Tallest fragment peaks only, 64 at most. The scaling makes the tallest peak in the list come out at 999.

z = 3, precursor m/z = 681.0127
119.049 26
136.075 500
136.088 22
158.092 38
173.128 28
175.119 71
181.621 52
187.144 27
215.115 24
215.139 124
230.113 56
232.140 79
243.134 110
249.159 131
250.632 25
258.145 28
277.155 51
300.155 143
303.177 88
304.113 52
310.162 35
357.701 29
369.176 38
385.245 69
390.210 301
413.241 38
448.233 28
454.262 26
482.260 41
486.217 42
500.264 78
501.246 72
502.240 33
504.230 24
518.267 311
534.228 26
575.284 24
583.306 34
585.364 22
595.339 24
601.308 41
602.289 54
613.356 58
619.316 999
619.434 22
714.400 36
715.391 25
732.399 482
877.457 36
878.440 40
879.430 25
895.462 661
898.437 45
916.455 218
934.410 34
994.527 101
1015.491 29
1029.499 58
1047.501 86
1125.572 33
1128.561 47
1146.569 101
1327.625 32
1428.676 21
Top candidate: LEGLSLTSDMVYITQSAGR
Chance of being right: 0.50
Other candidates: IEGLSLTSDMVYITQSAGR - 0.50
Precursor neutral mass: 2040.016 Da
Annotation (best match): {"y1 +R": 175.12, "y2 +G": 232.14, "y3 +A": 303.18, "y4 +S": 390.21, "y5 +Q": 518.27, "y6 +T": 619.32, "y6(2+)": 310.16, "y7 +I": 732.40, "y8 +Y": 895.46, "y8(2+)": 448.23, "y9 +V": 994.53, "y10 +M": 1125.57, "y12 +SD": 1327.63, "y13 +T": 1428.68, "b2 +LE": 243.13, "b3 +G": 300.16, "b4 +L": 413.24, "b6 +SL": 613.36, "b7 +T": 714.40, "b9 +SD": 916.46, "b10 +M": 1047.50, "b11 +V": 1146.57, "y1-17": 158.09, "y2-17": 215.12, "y5-17": 501.25, "y5-18(2+)": 250.63, "y6-18": 601.31, "y6-17": 602.29, "y7-18(2+)": 357.70, "y8-18": 877.46, "y8-17": 878.44, "b5-18": 482.26, "b6-18": 595.34, "b10-18": 1029.50, "b11-18": 1128.56, "a2": 215.14, "a4": 385.25, "a6": 585.36, "int TQ": 230.11, "int YI-28": 249.16, "int GLS": 258.15, "int YI": 277.16, "int TSD": 304.11, "immonium Y": 136.08}

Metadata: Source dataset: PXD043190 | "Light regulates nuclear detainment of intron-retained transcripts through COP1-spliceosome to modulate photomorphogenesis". This one is from Arabidopsis thaliana. Conditions of this sample: genotype: DCS3 overexpression (HA tag); treatment: immunoprecipitation bait DCS3 (HA tag). The digesting enzyme was trypsin. The peptide ions were fragmented by HCD; the mass spectrometer was Orbitrap Fusion.